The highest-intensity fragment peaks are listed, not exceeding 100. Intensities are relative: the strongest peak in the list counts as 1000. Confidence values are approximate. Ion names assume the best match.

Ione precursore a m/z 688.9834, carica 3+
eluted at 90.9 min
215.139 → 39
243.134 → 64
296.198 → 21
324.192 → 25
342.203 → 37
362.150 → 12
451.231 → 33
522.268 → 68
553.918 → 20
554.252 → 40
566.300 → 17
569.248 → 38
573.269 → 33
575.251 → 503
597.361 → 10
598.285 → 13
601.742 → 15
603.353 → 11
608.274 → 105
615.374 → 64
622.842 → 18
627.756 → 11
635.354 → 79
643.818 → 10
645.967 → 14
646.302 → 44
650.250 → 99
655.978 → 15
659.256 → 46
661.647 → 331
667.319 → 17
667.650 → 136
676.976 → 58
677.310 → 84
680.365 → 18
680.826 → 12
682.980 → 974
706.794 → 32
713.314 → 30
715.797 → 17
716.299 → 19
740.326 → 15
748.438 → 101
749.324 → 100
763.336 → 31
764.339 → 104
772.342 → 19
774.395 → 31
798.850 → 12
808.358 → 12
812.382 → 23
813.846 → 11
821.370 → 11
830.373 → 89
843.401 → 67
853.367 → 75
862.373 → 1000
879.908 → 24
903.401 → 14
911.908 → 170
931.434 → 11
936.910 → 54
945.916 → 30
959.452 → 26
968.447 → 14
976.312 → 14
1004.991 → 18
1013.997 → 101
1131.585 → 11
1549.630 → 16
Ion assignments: 451.231 (y(3)), 522.268 (y(4)), 635.354 (y(5)), 748.438 (y(6)), 749.324 (y(12)^2+), 813.846 (y(13)^2+), 862.373 (y(14)^2+), 575.251 (y(14)^3+), 911.908 (y(15)^2+), 608.274 (y(15)^3+), 968.447 (y(16)^2+), 645.967 (y(16)^3+), 243.134 (b(2)), 342.203 (b(3)), 740.326 (y(12)-H2O^2+), 830.373 (y(14)-CH4SO^2+), 853.367 (y(14)-H2O^2+), 879.908 (y(15)-CH4SO^2+), 903.401 (y(15)-NH3^2+), 959.452 (y(16)-H2O^2+), 324.192 (b(3)-H2O), 215.139 (a(2)), 667.650 (precursor-CH4SO^3+), 682.980 (precursor-H2O^3+)
Putative peptide: ELVPESQAYM(+15.99)DLLAFER and a calcium ion in place of two protons (+37.947 Da), position not fixed by the fragments [high]

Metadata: This sample is of Mus musculus origin. Recorded for this sample: strain: mouse embryonic stem cells; material: nuclear extract; treatment: DSSO cross-linking; extract: anti-ARID1A immunoprecipitation, high-pH reversed-phase fractionated. Cleavage enzyme: trypsin. Instrument = Orbitrap Fusion Lumos; fragmentation = CID.